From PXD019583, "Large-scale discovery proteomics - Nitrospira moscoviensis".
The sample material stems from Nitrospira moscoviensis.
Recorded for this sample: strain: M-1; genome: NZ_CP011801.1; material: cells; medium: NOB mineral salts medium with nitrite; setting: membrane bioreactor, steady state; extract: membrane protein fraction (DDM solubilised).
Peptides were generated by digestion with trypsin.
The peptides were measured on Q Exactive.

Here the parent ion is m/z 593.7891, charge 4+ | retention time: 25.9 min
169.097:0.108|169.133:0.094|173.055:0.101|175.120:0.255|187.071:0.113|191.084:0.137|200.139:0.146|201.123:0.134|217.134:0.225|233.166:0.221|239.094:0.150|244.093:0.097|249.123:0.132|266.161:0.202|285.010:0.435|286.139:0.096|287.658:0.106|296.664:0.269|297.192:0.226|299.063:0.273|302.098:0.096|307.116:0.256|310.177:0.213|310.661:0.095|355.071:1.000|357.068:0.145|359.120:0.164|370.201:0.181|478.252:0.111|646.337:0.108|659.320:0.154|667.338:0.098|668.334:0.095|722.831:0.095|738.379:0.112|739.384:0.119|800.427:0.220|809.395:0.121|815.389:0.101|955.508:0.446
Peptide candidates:
1. HKPSSMFLGDADMPAKWYYK: highly likely, 90%
PTMs: none; Theoretical neutral mass: 2371.1129 Da; Precursor mass error: +6.0 ppm; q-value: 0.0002; Organism: Nitrospira moscoviensis; Observed mass: 2371.127 Da
Labelled peaks: 266.161 b2, 310.177 y2, 478.252 y7(2+), 659.320 y4, 722.831 y12(2+), 815.389 b7, 955.508 y7